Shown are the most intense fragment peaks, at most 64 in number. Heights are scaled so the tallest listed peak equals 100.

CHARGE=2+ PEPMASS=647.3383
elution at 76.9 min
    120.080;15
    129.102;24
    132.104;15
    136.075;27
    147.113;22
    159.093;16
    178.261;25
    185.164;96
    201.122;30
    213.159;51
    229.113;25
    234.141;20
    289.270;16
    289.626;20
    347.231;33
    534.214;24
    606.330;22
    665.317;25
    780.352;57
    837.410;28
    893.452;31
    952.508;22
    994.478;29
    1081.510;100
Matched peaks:
- y1, 147.113
- y6, 665.317
- y7, 780.352
- y9, 994.478
- y10, 1081.510
- b2, 213.159
- y1-H2O, 129.102
- a2, 185.164
- immonium F, 120.080
Likeliest peptide: LVSTIDANFADK (confidence 0.99)
PTMs: none
Monoisotopic mass: 1292.6612 Da
Error: +0.6 ppm
Matched intensity: 54%
Cleavages seen: 5 of 11
Residues the ladder does not order: L1-V2, T4-I5, A7-D11

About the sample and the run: Sample details: organism: Saccharomyces cerevisiae. Enzymatic digestion was performed using trypsin. Note that fragmentation was by HCD.